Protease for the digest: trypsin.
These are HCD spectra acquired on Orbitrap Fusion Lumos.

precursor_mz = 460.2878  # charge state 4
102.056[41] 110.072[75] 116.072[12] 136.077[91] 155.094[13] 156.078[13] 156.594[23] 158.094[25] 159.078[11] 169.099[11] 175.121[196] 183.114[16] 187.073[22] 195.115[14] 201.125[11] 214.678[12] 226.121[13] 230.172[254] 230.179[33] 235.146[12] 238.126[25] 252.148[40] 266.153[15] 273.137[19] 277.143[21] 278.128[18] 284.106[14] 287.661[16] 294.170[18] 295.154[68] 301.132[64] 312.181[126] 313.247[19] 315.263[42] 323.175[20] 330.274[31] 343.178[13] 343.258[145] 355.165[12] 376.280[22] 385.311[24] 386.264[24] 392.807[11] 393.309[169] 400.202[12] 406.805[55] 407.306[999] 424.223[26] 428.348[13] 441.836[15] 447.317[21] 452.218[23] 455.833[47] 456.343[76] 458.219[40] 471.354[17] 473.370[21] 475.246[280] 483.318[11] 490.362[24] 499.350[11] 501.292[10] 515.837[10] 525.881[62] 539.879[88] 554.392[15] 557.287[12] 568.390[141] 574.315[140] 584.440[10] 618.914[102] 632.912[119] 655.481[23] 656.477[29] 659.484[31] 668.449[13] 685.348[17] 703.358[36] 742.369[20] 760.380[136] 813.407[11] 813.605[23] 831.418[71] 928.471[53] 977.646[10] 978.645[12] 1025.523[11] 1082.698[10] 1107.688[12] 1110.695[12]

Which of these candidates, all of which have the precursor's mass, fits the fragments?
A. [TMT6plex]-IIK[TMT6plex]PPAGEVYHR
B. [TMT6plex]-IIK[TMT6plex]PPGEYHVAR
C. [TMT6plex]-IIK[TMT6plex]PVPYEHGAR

Answer: A
Count the b and y ions that match: 20 for A, 10 for B and 8 for C.

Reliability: 99%
Explained peaks: 102.056: immonium E, 110.072: immonium H, 136.077: immonium Y, 156.594: y2^2, 158.094: y1-NH3, 159.078: GE-CO internal, 169.099: PA internal, 175.121: y1, 187.073: GE internal, 195.115: PP internal, 226.121: PAG internal, 230.172: tag ion, 238.126: y3^2, 266.153: PPA internal, 273.137: YH-CO internal, 287.661: y4^2, 294.170: y2-H2O, 295.154: y2-NH3, 301.132: YH internal, 312.181: y2, 315.263: a1, 323.175: PPAG internal, 343.178: y5-H2O^2, 343.258: b1, 355.165: PAGE internal, 400.202: VYH internal, 407.306: b3^2, 428.348: a2, 447.317: b4-NH3^2, 452.218: PPAGE internal, 455.833: b4^2, 456.343: b2, 458.219: y3-NH3, 471.354: IK[TMT6plex] internal, 475.246: y3, 539.879: b6^2, 557.287: y4-NH3, 568.390: b7^2, 574.315: y4, 632.912: b8^2, 685.348: y5-H2O, 703.358: y5, 742.369: y6-H2O, 760.380: y6, 813.407: y7-H2O, 813.605: b3, 831.418: y7, 928.471: y8, 1025.523: y9